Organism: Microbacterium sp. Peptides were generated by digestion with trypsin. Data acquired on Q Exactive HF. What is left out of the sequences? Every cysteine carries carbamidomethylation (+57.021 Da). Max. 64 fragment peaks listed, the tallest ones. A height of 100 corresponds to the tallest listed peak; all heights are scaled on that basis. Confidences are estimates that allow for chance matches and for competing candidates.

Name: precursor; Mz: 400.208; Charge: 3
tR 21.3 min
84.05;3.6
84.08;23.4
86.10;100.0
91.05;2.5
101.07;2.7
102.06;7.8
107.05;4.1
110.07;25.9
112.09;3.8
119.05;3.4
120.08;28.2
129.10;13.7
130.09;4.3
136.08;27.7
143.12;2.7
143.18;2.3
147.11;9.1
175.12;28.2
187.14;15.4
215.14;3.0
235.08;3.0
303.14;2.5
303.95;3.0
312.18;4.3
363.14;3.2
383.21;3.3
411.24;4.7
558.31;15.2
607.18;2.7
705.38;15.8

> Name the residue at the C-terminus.
R, that is, arginine.

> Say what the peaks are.
84.05: immonium E-H2O, 86.10: immonium L/I, 102.06: immonium E, 110.07: immonium H, 112.09: immonium R-NH3, 120.08: immonium F, 175.12: y1+, 215.14: a2+, 312.18: y2+, 411.24: y3+, 558.31: y4+, 705.38: y5+

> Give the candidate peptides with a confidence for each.
IENHFFVHR
P(correct): 0.99

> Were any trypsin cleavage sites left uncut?
No missed cleavages.

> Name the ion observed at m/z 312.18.
The signal at m/z 312.18 is annotated y2+: the last 2 residues (HR), charge 1+.

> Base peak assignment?
That's immonium L/I at m/z 86.10, in other words the immonium ion of leucine or isoleucine.

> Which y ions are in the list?
y1, y2, y3, y4 and y5.